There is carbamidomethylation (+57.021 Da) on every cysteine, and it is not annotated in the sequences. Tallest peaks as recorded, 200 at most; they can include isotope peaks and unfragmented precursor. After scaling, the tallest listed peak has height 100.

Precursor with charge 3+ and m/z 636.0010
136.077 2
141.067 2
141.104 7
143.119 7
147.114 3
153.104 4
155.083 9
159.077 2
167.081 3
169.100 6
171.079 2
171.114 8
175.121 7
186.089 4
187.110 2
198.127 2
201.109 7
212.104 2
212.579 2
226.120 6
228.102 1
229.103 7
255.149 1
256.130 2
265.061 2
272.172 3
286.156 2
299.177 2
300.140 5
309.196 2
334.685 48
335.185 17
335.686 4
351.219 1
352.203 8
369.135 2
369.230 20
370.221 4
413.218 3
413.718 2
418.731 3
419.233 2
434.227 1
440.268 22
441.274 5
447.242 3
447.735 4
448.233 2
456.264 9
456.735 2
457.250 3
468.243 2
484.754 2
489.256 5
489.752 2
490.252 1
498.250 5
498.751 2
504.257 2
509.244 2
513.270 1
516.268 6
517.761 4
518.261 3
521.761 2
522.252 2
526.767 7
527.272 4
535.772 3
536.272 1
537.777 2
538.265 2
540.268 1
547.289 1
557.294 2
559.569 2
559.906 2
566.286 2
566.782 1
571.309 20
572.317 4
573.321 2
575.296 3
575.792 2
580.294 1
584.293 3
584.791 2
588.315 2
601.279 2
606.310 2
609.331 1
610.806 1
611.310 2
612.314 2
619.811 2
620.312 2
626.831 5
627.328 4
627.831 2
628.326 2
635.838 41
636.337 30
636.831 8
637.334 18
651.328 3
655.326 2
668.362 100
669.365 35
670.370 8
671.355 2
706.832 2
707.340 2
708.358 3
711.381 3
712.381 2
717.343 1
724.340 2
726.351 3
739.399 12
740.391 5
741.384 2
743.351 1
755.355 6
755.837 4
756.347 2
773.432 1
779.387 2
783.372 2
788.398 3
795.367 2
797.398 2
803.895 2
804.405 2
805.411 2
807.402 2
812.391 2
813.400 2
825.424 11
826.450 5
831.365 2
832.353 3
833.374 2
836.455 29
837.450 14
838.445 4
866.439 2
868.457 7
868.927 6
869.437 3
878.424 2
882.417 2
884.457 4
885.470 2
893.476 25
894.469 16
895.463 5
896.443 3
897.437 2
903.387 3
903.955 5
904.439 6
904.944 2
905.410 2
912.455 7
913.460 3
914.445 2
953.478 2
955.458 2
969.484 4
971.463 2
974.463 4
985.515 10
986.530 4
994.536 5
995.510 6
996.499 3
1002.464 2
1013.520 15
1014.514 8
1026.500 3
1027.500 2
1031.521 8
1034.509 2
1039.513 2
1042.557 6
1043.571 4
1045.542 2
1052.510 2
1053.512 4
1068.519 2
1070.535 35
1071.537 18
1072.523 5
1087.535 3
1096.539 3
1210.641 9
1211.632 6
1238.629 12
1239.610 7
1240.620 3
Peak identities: y1 +R 175.12; y2 +P 272.17; y3 +P 369.23; y4 +A 440.27; y5 +M 571.31; y5++ 286.16; y6 +P 668.36; y6++ 334.69; y7 +A 739.40; y8 +P 836.46; y8++ 418.73; y9 +G 893.48; y9++ 447.24; y10 +T 994.54; y18++ 903.96; b2 +VA 171.11; b4 +ER 456.26; b7 +PGT 711.38; b8 +N 825.42; b8++ 413.22; b9 +S 912.46; b9++ 456.74; b10 +T 1013.52; b11 +G 1070.54; b11++ 535.77; b12++ +P 584.29; b13 +A 1238.63; b13++ 619.81; b18++ 866.44; y2-NH3 255.15; y3-H2O 351.22; y3-NH3 352.20; y6-NH3 651.33; y10-NH3++ 489.26; b2-H2O 153.10; b9-H2O++ 447.74; b10-H2O 995.51; b10-H2O++ 498.25; b11-H2O 1052.51; b11-NH3 1053.51; b11-H2O++ 526.77; b12-H2O++ 575.30; b13-H2O++ 610.81; b13-NH3++ 611.31; a2 143.12; a10 985.52; GT-H2O internal 141.07; PA-CO internal 141.10; PG internal 155.08; GT internal 159.08; PA internal 169.10; PM-CO internal 201.11; GPA internal 226.12; PM internal 229.10; PGT internal 256.13; APM internal 300.14; y6++ iso1 335.19; y6++ iso2 335.69; b8++ iso1 413.72; y8++ iso1 419.23; y4 iso1 441.27; b9-H2O++ iso1 448.23; b10-H2O++ iso1 498.75; b11-H2O++ iso1 527.27; b11++ iso1 536.27; y5 iso1 572.32; y5 iso2 573.32; b12-H2O++ iso1 575.79; b12++ iso1 584.79; b13++ iso1 620.31; y6 iso1 669.37; y6 iso2 670.37; b7 iso1 712.38; b9 iso1 913.46; b11 iso1 1071.54
Candidate: VAERPGTNSTGPAPMAPPR
Probability correct: 0.99
Modifications: none; Theoretical neutral mass: 1904.9527 Da; Precursor mass error: +14.9 ppm; Matched intensity: 59%; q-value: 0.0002; Observed mass: 1904.981 Da

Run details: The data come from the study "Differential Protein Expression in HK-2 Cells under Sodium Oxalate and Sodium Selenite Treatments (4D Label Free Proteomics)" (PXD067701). Material from Homo sapiens was analysed. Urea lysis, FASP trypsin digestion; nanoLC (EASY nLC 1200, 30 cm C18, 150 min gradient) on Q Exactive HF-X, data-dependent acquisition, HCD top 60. The sample: strain: HK-2; material: cells. Proteolysis: trypsin. Fragmentation mode: HCD.